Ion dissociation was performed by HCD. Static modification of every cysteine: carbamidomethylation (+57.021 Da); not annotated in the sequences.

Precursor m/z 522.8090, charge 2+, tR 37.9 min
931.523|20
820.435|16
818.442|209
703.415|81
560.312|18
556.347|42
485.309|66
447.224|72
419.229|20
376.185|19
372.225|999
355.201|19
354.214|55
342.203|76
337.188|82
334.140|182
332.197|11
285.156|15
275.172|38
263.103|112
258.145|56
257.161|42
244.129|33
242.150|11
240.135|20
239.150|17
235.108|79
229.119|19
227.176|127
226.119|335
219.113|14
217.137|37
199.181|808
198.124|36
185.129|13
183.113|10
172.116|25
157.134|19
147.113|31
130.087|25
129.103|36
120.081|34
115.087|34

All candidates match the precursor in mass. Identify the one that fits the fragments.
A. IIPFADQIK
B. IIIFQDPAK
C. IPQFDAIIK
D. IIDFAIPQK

Choice D, IIDFAIPQK.

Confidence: almost certain
Marked peaks: Imm-F at 120.081; y1-H2O at 129.103; y1-NH3 at 130.087; y1 at 147.113; internal AI-CO at 157.134; internal AI at 185.129; internal PQ-CO at 198.124; a2 at 199.181; internal FA at 219.113; internal PQ at 226.119; b2 at 227.176; internal ID at 229.119; internal DF-CO at 235.108; y2-H2O at 257.161; y2-NH3 at 258.145; internal DF at 263.103; y2 at 275.172; internal FAI at 332.197; internal DFA at 334.140; b3 at 342.203; y3-H2O at 354.214; y3-NH3 at 355.201; y3 at 372.225; internal IDF at 376.185; internal IDFA at 447.224; y4 at 485.309; y5 at 556.347; b5 at 560.312; y6 at 703.415; y7 at 818.442; y8 at 931.523